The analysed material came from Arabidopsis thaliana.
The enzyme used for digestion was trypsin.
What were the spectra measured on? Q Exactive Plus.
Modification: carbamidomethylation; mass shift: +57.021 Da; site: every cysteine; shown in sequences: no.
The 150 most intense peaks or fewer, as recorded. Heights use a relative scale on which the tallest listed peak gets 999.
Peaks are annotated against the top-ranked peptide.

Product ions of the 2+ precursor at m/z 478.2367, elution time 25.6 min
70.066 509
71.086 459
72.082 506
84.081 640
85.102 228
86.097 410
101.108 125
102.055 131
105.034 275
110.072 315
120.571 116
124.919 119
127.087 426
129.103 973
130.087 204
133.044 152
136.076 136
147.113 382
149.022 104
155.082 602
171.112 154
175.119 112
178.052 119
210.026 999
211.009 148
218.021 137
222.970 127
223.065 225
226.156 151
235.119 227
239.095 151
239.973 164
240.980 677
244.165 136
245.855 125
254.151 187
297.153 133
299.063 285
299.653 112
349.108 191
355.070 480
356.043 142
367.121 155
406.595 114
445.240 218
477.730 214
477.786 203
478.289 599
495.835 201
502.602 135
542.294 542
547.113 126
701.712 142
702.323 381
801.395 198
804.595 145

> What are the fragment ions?
147.11 → y1 +K
445.24 → y4 +PSN
542.29 → y5 +P
702.32 → y6 +C
801.40 → y7 +V
155.08 → b2 +GP
254.15 → b3 +V
129.10 → y1-H2O
130.09 → y1-NH3
127.09 → a2
226.16 → a3
70.07 → P immonium
72.08 → V immonium
84.08 → K-NH3 immonium
101.11 → K immonium
133.04 → C(cam) immonium

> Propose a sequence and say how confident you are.
GPVCPPSNK [99%]

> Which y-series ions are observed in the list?
y1, y4, y5, y6 and y7.